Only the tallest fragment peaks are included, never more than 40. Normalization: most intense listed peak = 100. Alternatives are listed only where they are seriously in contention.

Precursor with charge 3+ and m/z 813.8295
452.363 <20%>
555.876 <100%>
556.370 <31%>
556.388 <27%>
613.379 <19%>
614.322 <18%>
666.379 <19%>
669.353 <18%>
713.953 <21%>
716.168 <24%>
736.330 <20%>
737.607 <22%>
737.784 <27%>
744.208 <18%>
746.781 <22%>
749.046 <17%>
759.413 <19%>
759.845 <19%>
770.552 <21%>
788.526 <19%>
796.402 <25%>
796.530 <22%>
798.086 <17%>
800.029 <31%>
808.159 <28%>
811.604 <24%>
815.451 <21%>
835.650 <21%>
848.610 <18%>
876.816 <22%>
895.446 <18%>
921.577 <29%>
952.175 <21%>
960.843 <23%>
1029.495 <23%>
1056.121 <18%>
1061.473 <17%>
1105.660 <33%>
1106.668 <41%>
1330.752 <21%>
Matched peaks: y6 770.552, y9^2 555.876, y10^2 613.379, y18^2 1056.121, y19^2 1105.660, prec-NH3^3 808.159
Best candidate: TKVSSLIERISDPKDLKKLLR (90%)
Modifications: none
Precursor error: +3.4 ppm
Bonds covered: 5 of 20
Organism: Mus musculus
Precursor neutral mass: 2438.467 Da
Order taken from the database: T1-K2, S4-S11, P13-D15, L16-R21

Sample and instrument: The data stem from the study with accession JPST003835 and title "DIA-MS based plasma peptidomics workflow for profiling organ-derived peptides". Origin (species): Mus musculus. The sample: material: liver; extract: endogenous peptide extract. Was there a digestion step? No, the peptides were measured without protease treatment. Acquisition was done on timsTOF HT.